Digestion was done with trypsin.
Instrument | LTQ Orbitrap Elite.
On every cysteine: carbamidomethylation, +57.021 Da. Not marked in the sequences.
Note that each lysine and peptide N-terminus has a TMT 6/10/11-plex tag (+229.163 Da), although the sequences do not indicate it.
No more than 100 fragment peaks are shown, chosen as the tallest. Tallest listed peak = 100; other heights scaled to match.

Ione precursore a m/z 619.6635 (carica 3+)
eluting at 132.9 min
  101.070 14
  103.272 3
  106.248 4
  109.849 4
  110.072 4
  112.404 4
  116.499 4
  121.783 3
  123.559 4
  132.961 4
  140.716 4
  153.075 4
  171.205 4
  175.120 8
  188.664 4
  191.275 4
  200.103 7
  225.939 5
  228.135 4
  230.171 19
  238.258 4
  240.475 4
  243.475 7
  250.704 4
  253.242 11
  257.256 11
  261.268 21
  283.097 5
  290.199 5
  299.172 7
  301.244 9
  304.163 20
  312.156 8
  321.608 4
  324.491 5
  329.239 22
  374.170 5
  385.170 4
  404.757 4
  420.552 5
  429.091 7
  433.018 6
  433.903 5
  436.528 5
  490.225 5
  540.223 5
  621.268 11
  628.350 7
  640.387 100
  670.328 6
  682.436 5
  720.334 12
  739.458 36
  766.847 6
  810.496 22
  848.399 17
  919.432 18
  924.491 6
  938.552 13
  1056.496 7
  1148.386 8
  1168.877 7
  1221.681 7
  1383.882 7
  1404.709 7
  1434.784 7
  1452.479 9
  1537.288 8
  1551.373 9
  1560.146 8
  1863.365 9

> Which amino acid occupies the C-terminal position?
Arginine [R].

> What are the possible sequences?
VPVDVAQAQVMADER
P(correct): 99%

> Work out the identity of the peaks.
| m/z | ion |
|---|---|
| 101.07 | imm. Q |
| 175.12 | y_1 |
| 200.10 | int(AQ) |
| 228.14 | int(QV) |
| 230.17 | tag ion |
| 299.17 | int(VAQ) |
| 301.24 | a_1 |
| 304.16 | y_2 |
| 312.16 | int(PVD) |
| 329.24 | b_1 |
| 490.23 | y_4 |
| 621.27 | y_5 |
| 640.39 | b_4 |
| 720.33 | y_6 |
| 739.46 | b_5 |
| 810.50 | b_6 |
| 848.40 | y_7 |
| 919.43 | y_8 |
| 938.55 | b_7 |